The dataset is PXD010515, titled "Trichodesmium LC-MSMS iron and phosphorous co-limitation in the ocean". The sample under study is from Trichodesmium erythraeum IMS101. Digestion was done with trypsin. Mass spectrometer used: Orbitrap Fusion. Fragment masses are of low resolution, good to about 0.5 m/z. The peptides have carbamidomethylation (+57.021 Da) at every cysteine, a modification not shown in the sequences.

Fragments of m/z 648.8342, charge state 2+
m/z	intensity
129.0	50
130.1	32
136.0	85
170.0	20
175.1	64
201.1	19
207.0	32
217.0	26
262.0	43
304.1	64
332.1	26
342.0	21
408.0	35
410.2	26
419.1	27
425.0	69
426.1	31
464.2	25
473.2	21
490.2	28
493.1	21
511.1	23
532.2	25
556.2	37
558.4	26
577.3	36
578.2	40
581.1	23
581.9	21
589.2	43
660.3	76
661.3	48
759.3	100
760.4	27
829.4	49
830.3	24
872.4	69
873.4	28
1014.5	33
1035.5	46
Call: M[+15.9949]NYLVAVLSDR
Reliability: near certain, 99%
Mods: oxidation on M1 | Molecular formula: C56H93N15O18S | Theoretical neutral mass: 1295.6544 Da | Precursor mass error: -0.4 ppm | Matched intensity: 48% | Bonds covered: 7 of 10 | Protein's organism: Trichodesmium erythraeum | Residues whose order the peaks leave open: M1-N2, L8-D10
Interpreted peaks: 759.3 is y7 | 136.0 is imm Y | 660.3 is y6 | 872.4 is y8 | 425.0 is b3 | 175.1 is y1 | 1035.5 is y9 | 589.2 is y5 | 262.0 is b2 | 408.0 is b3-NH3 | 873.4 is y8 isotope | 490.2 is y4 | 760.4 is y7 isotope | 473.2 is y4-NH3